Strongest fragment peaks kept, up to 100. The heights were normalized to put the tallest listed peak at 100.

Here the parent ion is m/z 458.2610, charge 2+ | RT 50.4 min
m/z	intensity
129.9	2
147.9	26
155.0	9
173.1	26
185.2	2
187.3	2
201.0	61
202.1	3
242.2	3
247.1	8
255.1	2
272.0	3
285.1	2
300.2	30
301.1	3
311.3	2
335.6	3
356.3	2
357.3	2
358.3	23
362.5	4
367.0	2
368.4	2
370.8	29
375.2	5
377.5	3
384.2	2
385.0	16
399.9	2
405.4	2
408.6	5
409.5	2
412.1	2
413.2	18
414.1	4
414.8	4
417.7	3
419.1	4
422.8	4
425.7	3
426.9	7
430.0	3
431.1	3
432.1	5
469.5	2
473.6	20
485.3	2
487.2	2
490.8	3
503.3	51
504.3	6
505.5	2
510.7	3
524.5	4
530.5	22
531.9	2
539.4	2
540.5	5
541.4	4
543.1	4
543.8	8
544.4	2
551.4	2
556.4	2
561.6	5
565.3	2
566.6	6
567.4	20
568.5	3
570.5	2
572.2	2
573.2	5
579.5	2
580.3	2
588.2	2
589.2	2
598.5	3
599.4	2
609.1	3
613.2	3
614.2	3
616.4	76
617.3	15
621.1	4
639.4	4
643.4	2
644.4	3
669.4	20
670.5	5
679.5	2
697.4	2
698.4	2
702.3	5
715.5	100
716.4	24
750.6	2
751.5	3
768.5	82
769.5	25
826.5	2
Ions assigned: 715.5 -> y6, 768.5 -> b7, 616.4 -> y5, 201.0 -> b2, 503.3 -> y4, 300.2 -> b3, 173.1 -> a2, 147.9 -> y1, 769.5 -> b7 iso1, 716.4 -> y6 iso1, 358.3 -> y6^2 or y3-NH3, 669.4 -> b6, 413.2 -> b4, 385.0 -> b7^2, 617.3 -> y5 iso1, 247.1 -> y2, 504.3 -> y4 iso1, 670.5 -> b6 iso1, 375.2 -> y3, 414.1 -> b4 iso1, 751.5 -> b7-NH3, 697.4 -> y6-H2O
First choice: AEVLKQVE 99%
Modifications: none
Molecular formula: C40H70N10O14
Calculated monoisotopic mass: 914.5073 Da
Error: +0.2 ppm
Matched intensity: 67%
Backbone bonds with an ion: 6 of 7
Protein: La protein homolog (sla1, P87058)
Protein positions: 65-72
Neutral mass: 914.507 Da
Order taken from the database: A1-E2

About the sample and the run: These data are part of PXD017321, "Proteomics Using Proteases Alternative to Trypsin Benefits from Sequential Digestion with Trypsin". Taxon: Schizosaccharomyces pombe OY26. Experimental condition: strain: oy26; material: whole cell lysate; extract: in-gel digest with GluC. Proteins were cut into peptides with Glu-C. Run on LTQ Orbitrap Elite, fragmented with CID. MS2 resolution: low (0.5 m/z tolerance).